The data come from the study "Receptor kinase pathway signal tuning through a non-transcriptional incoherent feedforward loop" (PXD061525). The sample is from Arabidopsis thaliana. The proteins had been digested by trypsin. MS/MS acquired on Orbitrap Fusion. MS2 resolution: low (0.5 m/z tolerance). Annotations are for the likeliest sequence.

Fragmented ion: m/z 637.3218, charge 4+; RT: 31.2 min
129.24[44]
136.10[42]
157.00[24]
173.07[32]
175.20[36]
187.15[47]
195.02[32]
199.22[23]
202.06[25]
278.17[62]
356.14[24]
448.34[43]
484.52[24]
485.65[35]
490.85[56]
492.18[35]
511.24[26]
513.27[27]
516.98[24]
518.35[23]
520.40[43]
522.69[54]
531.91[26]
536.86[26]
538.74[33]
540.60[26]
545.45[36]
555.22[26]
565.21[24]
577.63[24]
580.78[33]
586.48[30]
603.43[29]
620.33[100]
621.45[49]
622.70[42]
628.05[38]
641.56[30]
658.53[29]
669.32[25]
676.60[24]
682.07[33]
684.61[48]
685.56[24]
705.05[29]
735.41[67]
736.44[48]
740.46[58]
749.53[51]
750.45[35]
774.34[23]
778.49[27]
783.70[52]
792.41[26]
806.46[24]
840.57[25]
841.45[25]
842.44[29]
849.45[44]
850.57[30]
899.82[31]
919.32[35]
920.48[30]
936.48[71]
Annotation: 620.33: y6, 936.48: y9, 735.41: y7, 278.17: y2, 749.53: b14²⁺, 621.45: y6 M+1, 849.45: y8, 492.18: y4, 850.57: y8 M+1, 603.43: y6-NH3, 658.53: b6, 513.27: b9²⁺, 778.49: b7-NH3, 669.32: y13²⁺, 840.57: b16-H2O²⁺
Interpretation: GMDKLIHDDKGSVTISNDGATIMK (confidence 99%)
Formula: C106H180N30O38S2 | Error: +2.5 ppm | Intensity explained: 29% | Source protein: T-complex protein 1 subunit eta (CCT7, Q9SF16) | Position in protein: 47-70 | Measured neutral mass: 2545.258 Da